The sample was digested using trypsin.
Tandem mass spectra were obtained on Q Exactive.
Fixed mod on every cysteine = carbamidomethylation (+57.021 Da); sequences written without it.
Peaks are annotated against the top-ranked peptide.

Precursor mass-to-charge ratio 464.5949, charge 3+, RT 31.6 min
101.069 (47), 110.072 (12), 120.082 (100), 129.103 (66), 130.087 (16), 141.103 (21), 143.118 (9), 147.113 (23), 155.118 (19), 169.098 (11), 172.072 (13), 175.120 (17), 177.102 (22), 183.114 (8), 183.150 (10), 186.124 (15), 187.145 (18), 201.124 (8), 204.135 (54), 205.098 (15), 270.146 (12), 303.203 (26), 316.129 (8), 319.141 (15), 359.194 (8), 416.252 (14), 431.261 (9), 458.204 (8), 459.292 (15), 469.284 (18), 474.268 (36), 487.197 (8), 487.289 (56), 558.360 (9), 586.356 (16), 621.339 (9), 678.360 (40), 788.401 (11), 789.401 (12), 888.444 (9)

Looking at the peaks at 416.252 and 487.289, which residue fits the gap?
Delta = 71.037; match: alanine (A) (residue mass 71.037).

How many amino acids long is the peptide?
The peptide has 14 residues.

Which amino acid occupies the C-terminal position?
Lysine, symbol K.

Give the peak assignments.
147.113,y1 +K
204.135,y2 +G
303.203,y3 +V
474.268,y5 +GN
621.339,y6 +F
678.360,y7 +G
416.252,b4
487.289,b5 +A
586.356,b6 +V
129.103,y1-H2O
130.087,y1-NH3
186.124,y2-H2O
459.292,a5
558.360,a6
172.072,internal GN
177.102,internal GF-CO
183.114,internal TV-H2O
201.124,internal TV
205.098,internal GF
319.141,internal FGN
359.194,internal STVA
120.082,immonium F

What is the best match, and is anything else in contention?
KSTVAVQGFGNVGK (confidence 0.99)

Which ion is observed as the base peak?
At m/z 120.082 the ion is immonium F, which denotes the immonium ion of phenylalanine.

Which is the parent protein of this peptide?
Glutamate dehydrogenase (gluD, A0A0B7GUB4, Treponema phagedenis), residues 212 to 225.

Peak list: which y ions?
y1, y2, y3, y5, y6 and y7.

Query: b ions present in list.
b4, b5 and b6.